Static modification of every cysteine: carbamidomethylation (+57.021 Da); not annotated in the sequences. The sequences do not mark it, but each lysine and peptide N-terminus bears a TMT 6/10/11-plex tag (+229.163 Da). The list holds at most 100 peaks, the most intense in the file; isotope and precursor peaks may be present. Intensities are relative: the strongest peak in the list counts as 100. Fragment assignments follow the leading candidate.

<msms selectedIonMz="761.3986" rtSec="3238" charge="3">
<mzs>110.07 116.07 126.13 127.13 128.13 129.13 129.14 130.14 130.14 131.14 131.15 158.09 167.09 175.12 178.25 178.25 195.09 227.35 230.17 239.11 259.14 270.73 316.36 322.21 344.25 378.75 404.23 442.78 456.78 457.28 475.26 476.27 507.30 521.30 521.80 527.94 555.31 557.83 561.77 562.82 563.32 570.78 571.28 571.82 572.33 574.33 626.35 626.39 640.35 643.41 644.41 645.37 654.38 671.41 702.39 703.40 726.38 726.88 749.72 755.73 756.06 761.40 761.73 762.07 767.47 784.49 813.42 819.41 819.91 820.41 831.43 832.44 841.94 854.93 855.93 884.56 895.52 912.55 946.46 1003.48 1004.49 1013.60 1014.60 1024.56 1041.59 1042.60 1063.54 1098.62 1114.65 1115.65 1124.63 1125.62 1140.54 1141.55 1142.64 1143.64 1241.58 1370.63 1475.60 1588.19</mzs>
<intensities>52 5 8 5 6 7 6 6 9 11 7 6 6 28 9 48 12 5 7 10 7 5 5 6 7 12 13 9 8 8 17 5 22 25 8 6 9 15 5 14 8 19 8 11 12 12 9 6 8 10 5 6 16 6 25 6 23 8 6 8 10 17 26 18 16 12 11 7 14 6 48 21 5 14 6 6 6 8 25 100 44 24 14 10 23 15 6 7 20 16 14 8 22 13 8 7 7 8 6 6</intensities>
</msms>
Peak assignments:
y1 +R	175.12
y4 +GAT	404.23
y5 +A	475.26
y6 +V	574.33
y7 +A	645.37
y8 +G	702.39
y9 +E	831.43
y10 +D	946.46
y11 +G	1003.48
y12 +H	1140.54
y12^2+	570.78
y13 +T	1241.58
y14 +E	1370.63
b4	671.41
b5 +I	784.49
b6 +Q	912.55
b6^2+	456.78
b7 +E	1041.59
b7^2+	521.30
b8 +T	1142.64
b8^2+	571.82
b9^2+ +H	640.35
b11^2+ +GD	726.38
b13^2+ +EG	819.41
b14^2+ +A	854.93
y1-17	158.09
y2-17	259.14
y9-18	813.42
y12-18^2+	561.77
b3-17	555.31
b4-17	654.38
b5-17	767.47
b6-17	895.52
b7-17	1024.56
b8-18	1124.63
b8-18^2+	562.82
a4	643.41
a6	884.56
a7	1013.60
a8	1114.65
p-17^3+	755.73
p^3+	761.40
int HG-28	167.09
int HG	195.09
int TH	239.11
H immonium	110.07
tag ion	230.17
reporter ion	126.13
reporter ion	127.13
reporter ion	128.13
reporter ion	129.13
reporter ion	129.14
reporter ion	130.14
reporter ion	130.14
reporter ion	131.14
reporter ion	131.15
b6^2+ M+1	457.28
y5 M+1	476.27
b7^2+ M+1	521.80
b8-18^2+ M+1	563.32
y12^2+ M+1	571.28
b8^2+ M+1	572.33
a4 M+1	644.41
y8 M+1	703.40
b11^2+ M+1	726.88
p-17^3+ M+1	756.06
p^3+ M+1	761.73
p^3+ M+2	762.07
y9 M+1	832.44
y11 M+1	1004.49
a7 M+1	1014.60
b7 M+1	1042.60
a8 M+1	1115.65
y12 M+1	1141.55
b8 M+1	1143.64
Peptide: REGVIQETHGDEGAVAGATR
Posterior probability: 0.99
Modifications: only the fixed ones
Elemental formula: C91[13C]4H157N30[15N]O34
Calculated mass: 2281.1614 Da
Matched intensity: 82%
Cleavages seen: 14 of 19
Source protein: Hut operon positive regulatory protein (Dhaf_3396, B8FPI2)
Residues: 64-83
Protein's organism: Desulfitobacterium hafniense
Observed mass: 2281.174 Da
Order not shown by the fragments: R1-V4, G17-T19

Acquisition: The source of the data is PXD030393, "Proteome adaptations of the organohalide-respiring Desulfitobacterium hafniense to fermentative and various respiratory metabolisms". This sample is of Desulfitobacterium hafniense DCB-2 origin. Sample details: strain: DCB-2; material: cells; extract: OFF-Gel peptide fraction; fraction: 03. Digestion of the proteins employed trypsin. Data were collected with HCD fragmentation on Orbitrap Fusion Lumos.